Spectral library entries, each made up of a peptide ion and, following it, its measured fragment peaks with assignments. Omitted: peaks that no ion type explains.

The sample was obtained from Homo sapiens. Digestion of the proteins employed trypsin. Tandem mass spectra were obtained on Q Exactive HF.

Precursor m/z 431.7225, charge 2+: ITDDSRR
112.087	21	R-NH3 immonium
157.108	3	y1-H2O
158.092	3	y1-NH3
175.119	87	y1
187.144	49	a2
197.130	4	b2-H2O
215.140	21	b2
217.082	5	internal TD
244.142	3	internal SR
258.631	3	y4-NH3²⁺
267.143	100	y4²⁺
316.141	3	y5-NH3²⁺
324.658	24	y5²⁺
332.111	4	internal TDD
366.178	8	y6-H2O²⁺
366.667	3	y6-NH3²⁺
375.181	97	y6²⁺
400.244	4	y3-H2O
401.224	13	y3-NH3
418.251	20	y3
422.719	27	precursor-H2O²⁺
515.267	5	y4-H2O
516.256	18	y4-NH3
533.281	11	y4
630.296	5	y5-H2O
631.281	37	y5-NH3
648.305	16	y5
688.323	13	b6
731.344	16	y6-H2O
732.330	56	y6-NH3
749.354	15	y6
Confidence: 95%